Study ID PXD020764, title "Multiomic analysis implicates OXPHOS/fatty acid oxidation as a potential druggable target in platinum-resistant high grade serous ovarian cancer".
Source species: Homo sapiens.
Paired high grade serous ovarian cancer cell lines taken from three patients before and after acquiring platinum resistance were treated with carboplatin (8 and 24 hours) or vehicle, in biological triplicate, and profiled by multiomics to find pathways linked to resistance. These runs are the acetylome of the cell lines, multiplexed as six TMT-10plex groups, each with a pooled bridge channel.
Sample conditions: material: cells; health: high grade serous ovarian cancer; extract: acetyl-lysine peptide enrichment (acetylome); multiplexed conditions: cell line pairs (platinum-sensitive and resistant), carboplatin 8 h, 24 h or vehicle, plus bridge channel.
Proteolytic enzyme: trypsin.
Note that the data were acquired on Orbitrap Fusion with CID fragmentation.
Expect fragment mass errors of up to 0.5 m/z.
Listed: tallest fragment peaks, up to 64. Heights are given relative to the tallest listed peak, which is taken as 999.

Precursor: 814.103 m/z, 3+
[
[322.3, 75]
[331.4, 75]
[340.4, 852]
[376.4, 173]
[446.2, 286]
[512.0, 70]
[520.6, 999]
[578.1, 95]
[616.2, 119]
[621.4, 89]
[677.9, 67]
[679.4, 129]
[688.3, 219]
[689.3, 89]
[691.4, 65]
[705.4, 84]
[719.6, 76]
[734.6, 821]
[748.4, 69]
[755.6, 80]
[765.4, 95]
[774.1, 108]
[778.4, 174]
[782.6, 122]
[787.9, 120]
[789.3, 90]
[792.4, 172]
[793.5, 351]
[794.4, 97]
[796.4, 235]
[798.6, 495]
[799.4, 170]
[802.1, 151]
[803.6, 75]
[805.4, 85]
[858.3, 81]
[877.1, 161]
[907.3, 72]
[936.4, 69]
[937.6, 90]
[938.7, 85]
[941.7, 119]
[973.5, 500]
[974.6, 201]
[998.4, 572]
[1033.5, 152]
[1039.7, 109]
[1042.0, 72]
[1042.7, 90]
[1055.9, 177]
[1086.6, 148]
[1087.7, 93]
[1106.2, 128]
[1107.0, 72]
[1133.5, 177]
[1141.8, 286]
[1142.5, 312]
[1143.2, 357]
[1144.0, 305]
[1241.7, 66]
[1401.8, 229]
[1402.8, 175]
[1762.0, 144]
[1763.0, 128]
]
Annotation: y1 +K(+229.16) 376.4; y3 +FR 679.4; y3²⁺ 340.4; y7 1039.7; y7²⁺ 520.6; y8²⁺ +D 578.1; y9 +S 1241.7; y9²⁺ 621.4; y10²⁺ +I 677.9; y11²⁺ +I 734.6; y12²⁺ +D 792.4; y13²⁺ +K(+42.01) 877.1; y14²⁺ +E 941.7; y15²⁺ +L 998.4; y16²⁺ +D 1055.9; b2 +(+229.16)-TD 446.2; b4 +LE 688.3; b6 +K(+42.01)D 973.5; b7 +I 1086.6; b10 +ISD 1401.8; b14 1762.0; b16²⁺ +FR 1033.5; b4 isotope 689.3; b6 isotope 974.6; b7 isotope 1087.7; b10 isotope 1402.8; b14 isotope 1763.0
Top candidate: (+229.16)-TDLEK(+42.01)DIISDTSGDFRK(+229.16)
Estimated confidence: very high, 99%
Modifications: a TMT 6/10/11-plex tag on the N-terminus, acetylation on K5 and a TMT 6/10/11-plex tag on K17 | Molecular formula: C100[13C]8H176N24[15N]2O37 | Explained intensity: 57% | Bonds covered: 12 of 16 | Measured neutral mass: 2439.287 Da